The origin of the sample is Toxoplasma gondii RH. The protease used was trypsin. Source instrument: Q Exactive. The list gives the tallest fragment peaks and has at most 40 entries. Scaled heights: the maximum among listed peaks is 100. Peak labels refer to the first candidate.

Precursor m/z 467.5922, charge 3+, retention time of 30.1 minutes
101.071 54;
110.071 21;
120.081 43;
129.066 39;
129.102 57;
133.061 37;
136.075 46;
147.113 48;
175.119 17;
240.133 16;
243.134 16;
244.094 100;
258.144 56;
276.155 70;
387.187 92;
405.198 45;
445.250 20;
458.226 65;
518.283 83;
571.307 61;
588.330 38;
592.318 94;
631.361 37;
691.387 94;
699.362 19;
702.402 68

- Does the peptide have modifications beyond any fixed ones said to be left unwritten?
  None to report.

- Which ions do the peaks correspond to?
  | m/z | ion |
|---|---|
| 147.113 | y1 +K |
| 276.155 | y2 +E |
| 405.198 | y3 +E |
| 518.283 | y4 +I |
| 631.361 | y5 +L |
| 702.402 | y6 +A |
| 258.144 | b2 +KE |
| 458.226 | b4 +AE |
| 571.307 | b5 +L |
| 699.362 | b6 +Q |
| 129.102 | y1-H2O |
| 387.187 | y3-H2O |
| 240.133 | b2-H2O |
| 243.134 | internal EL |
| 101.071 | Imm-Q |

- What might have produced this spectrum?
  KEAELQALIEEK [very strong]